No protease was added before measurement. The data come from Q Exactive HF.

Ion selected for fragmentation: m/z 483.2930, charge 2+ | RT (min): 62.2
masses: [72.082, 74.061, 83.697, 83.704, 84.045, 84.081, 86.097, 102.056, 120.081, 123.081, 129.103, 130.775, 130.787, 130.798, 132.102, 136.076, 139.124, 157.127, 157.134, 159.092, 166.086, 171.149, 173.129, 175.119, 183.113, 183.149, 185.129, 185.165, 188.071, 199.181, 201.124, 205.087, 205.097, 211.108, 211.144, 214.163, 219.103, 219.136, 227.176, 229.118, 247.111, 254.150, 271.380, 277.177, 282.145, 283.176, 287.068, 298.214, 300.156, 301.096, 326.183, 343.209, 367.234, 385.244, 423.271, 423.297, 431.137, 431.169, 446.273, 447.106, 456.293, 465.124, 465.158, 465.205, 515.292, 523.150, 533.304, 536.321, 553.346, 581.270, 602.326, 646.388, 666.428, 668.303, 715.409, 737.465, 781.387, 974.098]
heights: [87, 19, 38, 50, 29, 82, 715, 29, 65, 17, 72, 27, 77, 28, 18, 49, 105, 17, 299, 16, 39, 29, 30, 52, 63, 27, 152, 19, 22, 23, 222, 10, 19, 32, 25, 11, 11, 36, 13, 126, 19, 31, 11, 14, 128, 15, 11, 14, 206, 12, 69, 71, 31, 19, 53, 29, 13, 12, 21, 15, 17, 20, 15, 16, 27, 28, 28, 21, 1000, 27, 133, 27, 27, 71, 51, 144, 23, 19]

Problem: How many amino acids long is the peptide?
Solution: 9 amino acid residues.

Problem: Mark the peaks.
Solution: 553.35 y5; 86.10 Imm-L/I; 157.13 internal AI-28; 201.12 a2; 300.16 b3; 185.13 internal AI; 737.47 y7; 282.15 b3-18; 229.12 b2; 72.08 Imm-V; 343.21 y3; 326.18 y3-17; 175.12 y1; 211.11 b2-18; 102.06 a1; 84.05 Imm-E-18; 666.43 y6; 183.15 internal IP-28; 211.14 internal IP; 536.32 y5-17; 456.29 y4; 277.18 y5^2

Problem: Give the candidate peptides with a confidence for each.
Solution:
- EVAIPLPAR	near certain, 99%

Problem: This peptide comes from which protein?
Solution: Alpha-ketoglutarate-dependent dioxygenase alkB homolog 4 (ALKBH4, Q9NXW9), residues 231 to 239.

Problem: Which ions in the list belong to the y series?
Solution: y1, y3, y4, y5, y6 and y7.